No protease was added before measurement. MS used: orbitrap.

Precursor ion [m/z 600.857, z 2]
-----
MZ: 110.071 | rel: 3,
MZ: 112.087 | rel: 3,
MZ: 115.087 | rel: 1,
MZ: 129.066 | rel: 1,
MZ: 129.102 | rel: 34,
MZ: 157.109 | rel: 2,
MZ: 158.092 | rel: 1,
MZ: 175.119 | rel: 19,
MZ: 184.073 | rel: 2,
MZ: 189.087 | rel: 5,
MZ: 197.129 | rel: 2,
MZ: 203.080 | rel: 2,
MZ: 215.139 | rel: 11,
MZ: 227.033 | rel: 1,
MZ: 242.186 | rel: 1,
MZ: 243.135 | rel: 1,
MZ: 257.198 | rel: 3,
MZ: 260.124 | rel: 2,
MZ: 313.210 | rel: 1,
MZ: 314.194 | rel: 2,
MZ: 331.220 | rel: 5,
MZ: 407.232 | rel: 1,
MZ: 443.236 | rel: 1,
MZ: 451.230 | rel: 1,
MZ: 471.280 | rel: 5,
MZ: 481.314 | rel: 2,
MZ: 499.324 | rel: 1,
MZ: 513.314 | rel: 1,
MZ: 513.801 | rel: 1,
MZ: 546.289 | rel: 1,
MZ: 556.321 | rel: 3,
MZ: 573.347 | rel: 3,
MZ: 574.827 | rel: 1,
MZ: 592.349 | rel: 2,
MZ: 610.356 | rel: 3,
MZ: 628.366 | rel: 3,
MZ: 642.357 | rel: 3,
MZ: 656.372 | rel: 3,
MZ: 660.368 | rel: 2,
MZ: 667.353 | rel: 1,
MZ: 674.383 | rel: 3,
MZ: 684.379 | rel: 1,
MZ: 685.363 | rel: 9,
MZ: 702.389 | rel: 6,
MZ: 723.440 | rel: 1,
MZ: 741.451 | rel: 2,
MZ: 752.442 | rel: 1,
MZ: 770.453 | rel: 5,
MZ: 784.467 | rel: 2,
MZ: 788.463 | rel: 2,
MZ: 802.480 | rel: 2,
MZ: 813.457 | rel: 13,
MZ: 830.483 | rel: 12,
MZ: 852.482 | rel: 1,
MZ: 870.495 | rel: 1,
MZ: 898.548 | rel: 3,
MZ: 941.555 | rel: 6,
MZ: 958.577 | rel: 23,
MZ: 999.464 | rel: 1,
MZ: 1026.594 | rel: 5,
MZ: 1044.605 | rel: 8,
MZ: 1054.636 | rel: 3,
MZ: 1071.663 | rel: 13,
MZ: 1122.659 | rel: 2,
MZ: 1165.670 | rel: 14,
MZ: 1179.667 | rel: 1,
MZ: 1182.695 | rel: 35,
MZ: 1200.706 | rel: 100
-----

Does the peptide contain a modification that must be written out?
No, none to report.

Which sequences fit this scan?
EIKKEIERR
Conf.: 0.99
Other candidates: nothing close

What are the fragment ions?
* 112.087 = imm(R-NH3)
* 157.109 = y_1-H2O
* 158.092 = y_1-NH3
* 175.119 = y_1
* 215.139 = a_2
* 243.135 = b_2
* 313.210 = y_2-H2O
* 314.194 = y_2-NH3
* 331.220 = y_2
* 407.232 = y_6-NH3++
* 443.236 = y_3-NH3
* 471.280 = y_7-NH3++
* 481.314 = b_4-H2O
* 499.324 = b_4
* 513.801 = b_8++
* 556.321 = y_4-NH3
* 573.347 = y_4
* 592.349 = precursor-NH3++
* 610.356 = b_5-H2O
* 628.366 = b_5
* 684.379 = y_5-H2O
* 685.363 = y_5-NH3
* 702.389 = y_5
* 723.440 = b_6-H2O
* 741.451 = b_6
* 813.457 = y_6-NH3
* 830.483 = y_6
* 852.482 = b_7-H2O
* 870.495 = b_7
* 941.555 = y_7-NH3
* 958.577 = y_7
* 1026.594 = b_8
* 1054.636 = y_8-NH3
* 1071.663 = y_8
* 1200.706 = precursor

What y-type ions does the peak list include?
y1, y2, y4, y5, y6, y7 and y8.